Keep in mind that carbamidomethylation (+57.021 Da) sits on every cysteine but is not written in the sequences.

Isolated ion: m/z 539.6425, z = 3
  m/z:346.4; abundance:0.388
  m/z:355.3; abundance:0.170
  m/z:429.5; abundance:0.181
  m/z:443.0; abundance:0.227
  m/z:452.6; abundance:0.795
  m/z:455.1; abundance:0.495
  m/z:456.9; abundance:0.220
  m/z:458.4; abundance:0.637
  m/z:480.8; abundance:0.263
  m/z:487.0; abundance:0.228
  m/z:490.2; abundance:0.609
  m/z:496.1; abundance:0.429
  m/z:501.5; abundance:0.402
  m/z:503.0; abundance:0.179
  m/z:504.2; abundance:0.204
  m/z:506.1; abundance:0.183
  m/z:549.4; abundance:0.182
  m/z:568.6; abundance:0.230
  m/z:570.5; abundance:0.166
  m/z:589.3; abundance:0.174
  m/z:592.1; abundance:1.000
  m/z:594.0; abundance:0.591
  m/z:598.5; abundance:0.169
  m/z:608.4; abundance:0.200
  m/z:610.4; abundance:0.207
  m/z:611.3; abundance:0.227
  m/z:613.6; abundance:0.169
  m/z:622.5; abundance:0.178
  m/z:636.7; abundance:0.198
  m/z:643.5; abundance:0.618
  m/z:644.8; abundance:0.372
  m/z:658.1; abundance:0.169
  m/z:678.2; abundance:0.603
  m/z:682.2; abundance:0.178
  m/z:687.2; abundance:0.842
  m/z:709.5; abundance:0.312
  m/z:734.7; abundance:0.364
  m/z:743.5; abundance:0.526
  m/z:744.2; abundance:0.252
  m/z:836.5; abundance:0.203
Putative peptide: DRIPKVPENHVSLI (confident)
Mods: none
From protein: Uncharacterized FAD-binding protein C12C2.03c (SPBC12C2.03c, Q09744)
Location: 89-102
Observed mass: 1615.906 Da
Residues whose order the peaks leave open: R2-K5, P7-H10
Identified fragments:
355.3 → b6++
429.5 → b11+++
455.1 → y8++
501.5 → y13+++
504.2 → y9++
568.6 → y10++ or y5+
594.0 → b10++
610.4 → b5+
643.5 → b11++
687.2 → b12++
709.5 → b6+
743.5 → b13++

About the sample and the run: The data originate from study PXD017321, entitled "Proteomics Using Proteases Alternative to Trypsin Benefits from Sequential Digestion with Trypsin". The sample was prepared from Schizosaccharomyces pombe OY26. Sample details: strain: oy26; material: whole cell lysate; extract: in-gel digest with AspN. enzyme=Asp-N. Instrument = LTQ Orbitrap Elite; fragmentation = CID. Low-resolution MS/MS; allow 0.5 m/z on fragment masses.